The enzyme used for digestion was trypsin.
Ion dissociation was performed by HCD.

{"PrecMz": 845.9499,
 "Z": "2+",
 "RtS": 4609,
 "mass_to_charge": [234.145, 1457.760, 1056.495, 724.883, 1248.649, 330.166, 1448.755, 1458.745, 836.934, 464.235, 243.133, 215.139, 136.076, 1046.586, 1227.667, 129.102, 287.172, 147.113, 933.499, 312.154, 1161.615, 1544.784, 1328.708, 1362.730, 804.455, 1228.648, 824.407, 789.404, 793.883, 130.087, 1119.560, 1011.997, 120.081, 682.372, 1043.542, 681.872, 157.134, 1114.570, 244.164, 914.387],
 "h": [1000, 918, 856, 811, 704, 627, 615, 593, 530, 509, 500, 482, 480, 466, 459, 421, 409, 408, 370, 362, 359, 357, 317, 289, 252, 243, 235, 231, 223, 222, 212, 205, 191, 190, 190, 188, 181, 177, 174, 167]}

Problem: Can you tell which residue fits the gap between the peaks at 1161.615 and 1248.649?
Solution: Taking the difference yields 87.034, in agreement with serine (S), residue mass 87.032.

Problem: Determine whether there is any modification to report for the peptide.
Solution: Nope.

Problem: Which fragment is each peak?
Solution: 129.102 -> y1-H2O | 130.087 -> y1-NH3 | 147.113 -> y1 | 215.139 -> a2 | 234.145 -> y2 | 243.133 -> b2 | 312.154 -> b3-H2O | 330.166 -> b3 | 464.235 -> y4 | 724.883 -> y13^2 | 789.404 -> y14^2 | 804.455 -> y7 | 836.934 -> precursor-H2O^2 | 933.499 -> y8 | 1043.542 -> b9 | 1046.586 -> y9 | 1114.570 -> b10 | 1161.615 -> y10 | 1227.667 -> b11 | 1248.649 -> y11 | 1328.708 -> b12 | 1448.755 -> y13 | 1457.760 -> b13 | 1544.784 -> b14

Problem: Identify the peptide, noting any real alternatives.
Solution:
- LESLSDLERALTESK, 0.99

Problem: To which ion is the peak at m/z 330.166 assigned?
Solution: The ion at m/z 330.166 is b3, corresponding to the first 3 residues (LES), charge 1+.

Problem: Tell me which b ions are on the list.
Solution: b2, b3, b9, b10, b11, b12, b13 and b14.

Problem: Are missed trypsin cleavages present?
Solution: n = 1; after R9.